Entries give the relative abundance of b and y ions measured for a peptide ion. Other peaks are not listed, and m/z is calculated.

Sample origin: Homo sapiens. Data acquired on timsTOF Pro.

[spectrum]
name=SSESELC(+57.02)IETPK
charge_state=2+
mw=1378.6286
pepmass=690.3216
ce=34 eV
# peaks
345.213=67 [y3]
474.256=63 [y4]
520.189=86 [b5]
587.340=58 [y5]
633.273=55 [b6]
747.371=100 [y6]
793.303=60 [b7]
860.455=43 [y7]
989.497=45 [y8]
1035.430=89 [b9]
1076.529=45 [y9]
1205.572=42 [y10]

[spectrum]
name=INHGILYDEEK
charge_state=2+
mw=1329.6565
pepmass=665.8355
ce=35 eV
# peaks
276.155=90 [y2]
365.193=87 [b3]
405.198=52 [y3]
422.215=74 [b4]
520.225=65 [y4]
535.299=59 [b5]
648.383=56 [b6]
683.288=54 [y5]
796.372=67 [y6]
909.456=56 [y7]
926.473=35 [b8]
966.478=100 [y8]
1055.516=56 [b9]
1103.537=50 [y9]
1184.558=56 [b10]
1217.580=33 [y10]

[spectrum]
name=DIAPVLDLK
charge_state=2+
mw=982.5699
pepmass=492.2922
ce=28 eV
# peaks
229.118=74 [b2]
397.208=29 [b4]
488.308=100 [y4]
496.277=56 [b5]
587.376=67 [y5]

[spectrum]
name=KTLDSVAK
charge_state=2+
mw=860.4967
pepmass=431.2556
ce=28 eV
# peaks
218.150=14 [y2]
317.218=12 [y3]
343.234=5 [b3]
404.250=9 [y4]
458.261=18 [b4]
519.277=36 [y5]
545.293=14 [b5]
632.361=80 [y6]
644.361=24 [b6]
715.398=5 [b7]
733.409=100 [y7]

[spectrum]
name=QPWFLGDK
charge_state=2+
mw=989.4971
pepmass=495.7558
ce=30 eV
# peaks
262.140=54 [y2]
319.161=45 [y3]
432.245=75 [y4]
579.314=100 [y5]
765.393=40 [y6]
844.399=33 [b7]